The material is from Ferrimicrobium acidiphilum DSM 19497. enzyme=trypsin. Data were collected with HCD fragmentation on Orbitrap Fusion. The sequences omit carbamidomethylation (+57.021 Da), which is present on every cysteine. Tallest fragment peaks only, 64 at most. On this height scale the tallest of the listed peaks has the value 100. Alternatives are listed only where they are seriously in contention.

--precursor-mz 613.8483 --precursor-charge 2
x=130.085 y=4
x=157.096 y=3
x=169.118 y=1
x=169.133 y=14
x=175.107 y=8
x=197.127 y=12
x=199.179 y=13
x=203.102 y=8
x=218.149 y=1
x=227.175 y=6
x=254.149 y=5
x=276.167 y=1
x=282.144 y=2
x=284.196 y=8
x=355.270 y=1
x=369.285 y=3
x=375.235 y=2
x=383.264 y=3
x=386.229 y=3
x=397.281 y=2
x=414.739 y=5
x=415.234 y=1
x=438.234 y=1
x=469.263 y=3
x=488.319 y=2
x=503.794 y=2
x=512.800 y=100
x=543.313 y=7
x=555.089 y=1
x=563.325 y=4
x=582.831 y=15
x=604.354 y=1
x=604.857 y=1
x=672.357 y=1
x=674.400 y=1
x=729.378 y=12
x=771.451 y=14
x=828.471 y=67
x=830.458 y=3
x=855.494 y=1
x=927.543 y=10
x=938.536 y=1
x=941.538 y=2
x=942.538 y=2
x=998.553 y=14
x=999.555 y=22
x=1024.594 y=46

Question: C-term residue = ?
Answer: Arginine, symbol R.

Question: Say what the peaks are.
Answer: 276.167 = y2 | 375.235 = y3 | 488.319 = y4 | 674.400 = y5 | 771.451 = y6 | 386.229 = y6^2+ | 828.471 = y7 | 414.739 = y7^2+ | 927.543 = y8 | 1024.594 = y9 | 512.800 = y9^2+ | 563.325 = y10^2+ | 203.102 = b2 | 503.794 = y9-H2O^2+ | 282.144 = b3-H2O | 438.234 = b5-H2O | 175.107 = a2 | 157.096 = int VG | 169.133 = int PV-CO | 197.127 = int PV | 254.149 = int PVG

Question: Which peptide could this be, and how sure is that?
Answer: TTPVGPWLVTR - 99%
Likely co-fragmented peptide: LIGLVGEPLDAK, 2+, precursor 612.86. Ions: 218.149 = y2 | 227.175 = b2 | 284.196 = b3 | 397.281 = b4 | 543.313 = y5 | 672.357 = y6 | 729.378 = y7 | 998.553 = y10